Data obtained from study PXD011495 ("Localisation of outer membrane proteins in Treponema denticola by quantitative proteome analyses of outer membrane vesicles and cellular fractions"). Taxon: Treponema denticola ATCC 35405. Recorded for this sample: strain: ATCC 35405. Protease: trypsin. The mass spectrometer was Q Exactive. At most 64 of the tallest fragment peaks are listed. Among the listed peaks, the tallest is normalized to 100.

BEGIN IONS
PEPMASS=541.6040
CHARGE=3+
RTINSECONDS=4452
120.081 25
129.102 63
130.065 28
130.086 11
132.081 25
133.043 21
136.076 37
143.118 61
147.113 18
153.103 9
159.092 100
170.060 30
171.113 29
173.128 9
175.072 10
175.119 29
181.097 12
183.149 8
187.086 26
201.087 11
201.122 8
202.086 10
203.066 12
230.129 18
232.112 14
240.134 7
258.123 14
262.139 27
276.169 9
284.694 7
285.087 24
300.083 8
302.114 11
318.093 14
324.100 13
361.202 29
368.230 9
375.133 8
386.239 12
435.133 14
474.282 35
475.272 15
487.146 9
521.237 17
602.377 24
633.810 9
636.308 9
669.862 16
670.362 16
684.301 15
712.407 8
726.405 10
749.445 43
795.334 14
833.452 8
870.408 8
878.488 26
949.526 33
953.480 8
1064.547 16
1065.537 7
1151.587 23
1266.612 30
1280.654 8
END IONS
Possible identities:
1. VAWDSDAEFKLWR (0.99)
Mods: none
Elemental formula: C76H107N19O21
Calculated monoisotopic mass: 1621.7889 Da
Error: +0.8 ppm
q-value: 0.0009
Protein match: Major outer sheath protein (TDE_0405, F7IWF6)
Position in protein: 101-113
Species: Treponema denticola
Specificity: one end was not made by the enzyme
Residues the ladder does not order: V1-A2
Marked peaks: F immonium = 120.081, a2 = 143.118, b2-H2O = 153.103, W immonium = 159.092, b2 = 171.113, int. DS-CO = 175.072, y1 = 175.119, int. AE = 201.087, int. DS = 203.066, int. AW-CO = 230.129, int. AW = 258.123, int. FK = 276.169, int. DSD-H2O = 300.083, int. WD = 302.114, int. DSD = 318.093, y2 = 361.202, y3 = 474.282, y4 = 602.377, y10(2+) = 633.810, y5 = 749.445, y6 = 878.488, y7 = 949.526, y8 = 1064.547, y9 = 1151.587, y10 = 1266.612